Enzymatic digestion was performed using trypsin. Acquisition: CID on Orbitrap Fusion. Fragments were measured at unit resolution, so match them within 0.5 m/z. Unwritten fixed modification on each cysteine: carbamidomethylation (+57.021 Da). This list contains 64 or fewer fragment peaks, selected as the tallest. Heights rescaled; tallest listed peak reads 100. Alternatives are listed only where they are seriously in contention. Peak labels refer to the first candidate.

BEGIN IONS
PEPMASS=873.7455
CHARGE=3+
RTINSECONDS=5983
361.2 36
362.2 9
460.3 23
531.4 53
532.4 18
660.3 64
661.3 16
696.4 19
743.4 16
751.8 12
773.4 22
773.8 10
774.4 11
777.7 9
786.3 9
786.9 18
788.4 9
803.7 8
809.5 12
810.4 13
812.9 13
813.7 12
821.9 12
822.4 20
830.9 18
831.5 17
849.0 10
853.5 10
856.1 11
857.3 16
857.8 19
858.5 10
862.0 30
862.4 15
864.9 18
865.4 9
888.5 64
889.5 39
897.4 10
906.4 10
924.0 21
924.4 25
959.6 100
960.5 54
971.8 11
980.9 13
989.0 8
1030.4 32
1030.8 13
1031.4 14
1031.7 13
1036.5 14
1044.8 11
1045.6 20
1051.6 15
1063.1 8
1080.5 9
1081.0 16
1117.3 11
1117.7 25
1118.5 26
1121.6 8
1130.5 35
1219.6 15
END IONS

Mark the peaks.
[(361.2, "y2"), (362.2, "y2 iso1"), (460.3, "y3"), (531.4, "y4"), (532.4, "y4 iso1"), (660.3, "y5"), (661.3, "y5 iso1"), (696.4, "b7"), (751.8, "b14++"), (773.4, "y6"), (786.3, "b15-H2O++"), (809.5, "b8"), (821.9, "b16-H2O++"), (830.9, "b16++"), (862.4, "y15++"), (888.5, "y7"), (889.5, "y7 iso1"), (924.0, "b18++"), (959.6, "y8"), (960.5, "y8 iso1"), (1030.4, "y9"), (1080.5, "b21++"), (1117.7, "y10"), (1130.5, "b22++")]

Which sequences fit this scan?
LSSTHLGLSCDETTSAADLEAVWR
Est. probability: 0.99

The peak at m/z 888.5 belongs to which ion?
At m/z 888.5 the ion is y7, which denotes the last 7 residues (DLEAVWR), charge 1+.

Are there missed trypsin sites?
No, none.